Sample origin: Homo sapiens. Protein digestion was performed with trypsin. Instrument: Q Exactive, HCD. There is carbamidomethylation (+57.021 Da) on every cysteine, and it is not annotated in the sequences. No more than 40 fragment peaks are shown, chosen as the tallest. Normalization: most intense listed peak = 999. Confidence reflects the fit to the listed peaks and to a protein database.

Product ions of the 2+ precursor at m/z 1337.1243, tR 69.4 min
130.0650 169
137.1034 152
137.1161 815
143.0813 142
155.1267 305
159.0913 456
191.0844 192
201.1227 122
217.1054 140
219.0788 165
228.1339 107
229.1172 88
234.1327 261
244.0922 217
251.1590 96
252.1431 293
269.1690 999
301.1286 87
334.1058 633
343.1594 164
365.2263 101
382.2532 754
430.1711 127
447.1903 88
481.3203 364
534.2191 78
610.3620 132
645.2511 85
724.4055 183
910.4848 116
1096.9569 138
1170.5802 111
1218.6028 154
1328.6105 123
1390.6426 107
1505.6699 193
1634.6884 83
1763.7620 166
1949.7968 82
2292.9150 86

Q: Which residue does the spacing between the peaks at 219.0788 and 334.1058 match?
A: With a residue mass of 115.0269, aspartate (D) matches the gap of 115.0270.

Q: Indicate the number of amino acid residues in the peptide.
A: Residue count: 22.

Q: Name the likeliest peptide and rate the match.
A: SMDLSEYIIR(+10.01)GDDEEWNEVLNK(+8.01) [very high]

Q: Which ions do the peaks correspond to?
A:
- y2, 269.1690
- y1-H2O, 137.1161
- y3, 382.2532
- b3, 334.1058
- imm(W), 159.0913
- y4, 481.3203
- y1, 155.1267
- y2-NH3, 252.1431
- int(NE), 244.0922
- b13, 1505.6699
- a2, 191.0844
- y6, 724.4055
- b15, 1763.7620
- b2, 219.0788
- int(NEV), 343.1594
- b10, 1218.6028
- b18(2+), 1096.9569
- y5, 610.3620
- int(EWN), 430.1711
- p-NH3(2+), 1328.6105
- int(LS), 201.1227
- y7, 910.4848
- y19(2+), 1170.5802
- int(LN), 228.1339
- b12, 1390.6426
- y3-NH3, 365.2263
- y2-H2O, 251.1590
- int(DL), 229.1172
- b4, 447.1903
- int(WN), 301.1286
- b6-H2O, 645.2511
- b5, 534.2191

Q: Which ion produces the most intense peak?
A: The ion observed at m/z 269.1690 is y2. It represents the last 2 residues (NK), charge 1+.

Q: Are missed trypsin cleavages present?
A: It has none.

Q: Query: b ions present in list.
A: b2, b3, b4, b5, b10, b12, b13, b15 and b18.

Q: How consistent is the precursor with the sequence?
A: Referenced to the computed m/z of 1337.1270, the error is -2.0 ppm.